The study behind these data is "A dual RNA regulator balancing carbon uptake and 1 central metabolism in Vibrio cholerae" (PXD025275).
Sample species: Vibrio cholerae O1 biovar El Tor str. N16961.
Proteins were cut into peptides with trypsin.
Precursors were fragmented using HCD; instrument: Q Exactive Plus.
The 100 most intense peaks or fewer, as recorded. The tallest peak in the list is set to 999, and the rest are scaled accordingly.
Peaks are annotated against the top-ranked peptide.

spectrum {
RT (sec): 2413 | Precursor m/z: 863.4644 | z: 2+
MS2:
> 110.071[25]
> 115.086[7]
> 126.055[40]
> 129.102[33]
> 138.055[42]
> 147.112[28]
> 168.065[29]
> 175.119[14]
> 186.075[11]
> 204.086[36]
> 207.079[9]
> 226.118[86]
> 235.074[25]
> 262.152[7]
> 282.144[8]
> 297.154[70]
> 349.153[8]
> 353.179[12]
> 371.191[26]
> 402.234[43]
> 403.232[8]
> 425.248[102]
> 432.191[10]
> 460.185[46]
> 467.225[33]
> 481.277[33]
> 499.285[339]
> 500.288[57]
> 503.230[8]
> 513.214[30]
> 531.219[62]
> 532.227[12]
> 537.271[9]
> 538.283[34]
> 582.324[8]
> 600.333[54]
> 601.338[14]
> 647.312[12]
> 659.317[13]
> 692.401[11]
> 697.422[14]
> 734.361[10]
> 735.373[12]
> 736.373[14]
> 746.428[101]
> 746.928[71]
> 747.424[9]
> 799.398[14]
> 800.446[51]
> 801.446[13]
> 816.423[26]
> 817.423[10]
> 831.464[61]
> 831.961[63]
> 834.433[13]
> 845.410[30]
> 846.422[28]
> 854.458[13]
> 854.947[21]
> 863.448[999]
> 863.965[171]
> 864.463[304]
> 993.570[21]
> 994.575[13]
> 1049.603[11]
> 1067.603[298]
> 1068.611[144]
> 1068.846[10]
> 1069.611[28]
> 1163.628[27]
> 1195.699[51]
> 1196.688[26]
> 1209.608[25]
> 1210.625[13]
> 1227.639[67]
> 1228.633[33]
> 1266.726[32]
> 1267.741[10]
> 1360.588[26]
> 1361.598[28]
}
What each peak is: 129.10 [y1-H2O+] | 147.11 [y1+] | 207.08 [a2+] | 226.12 [internal-PQ] | 235.07 [b2+] | 282.14 [internal-PPS] | 297.15 [internal-PQA] | 353.18 [internal-PPSA] | 402.23 [y4+] | 425.25 [internal-PQAK] | 432.19 [a4+] | 460.19 [b4+] | 467.23 [b5-CH4SO+] | 481.28 [y5-H2O+] | 499.29 [y5+] | 500.29 [y5+ isotope] | 503.23 [a5+] | 513.21 [b5-H2O+] | 531.22 [b5+] | 532.23 [b5+ isotope] | 582.32 [y6-H2O+] | 600.33 [y6+] | 601.34 [y6+ isotope] | 659.32 [b6+] | 746.43 [y15++] | 746.93 [y15++ isotope] | 747.42 [y15++ 2nd isotope] | 800.45 [y8+] | 801.45 [y8+ isotope] | 831.46 [precursor-CH4SO++] | 831.96 [precursor-CH4SO++ isotope] | 854.46 [precursor-H2O++] | 854.95 [precursor-NH3++] | 1049.60 [y11-H2O+] | 1067.60 [y11+] | 1068.61 [y11+ isotope] | 1069.61 [y11+ 2nd isotope] | 1195.70 [y12+] | 1227.64 [b12+] | 1228.63 [b12+ isotope] | 1266.73 [y13+]
Top candidate: M(ox)SPQAKPAVSITPPSAK
How sure: 0.99
Molecular formula: C75H128N20O24S | Theoretical neutral mass: 1724.9131 Da | Intensity explained: 50%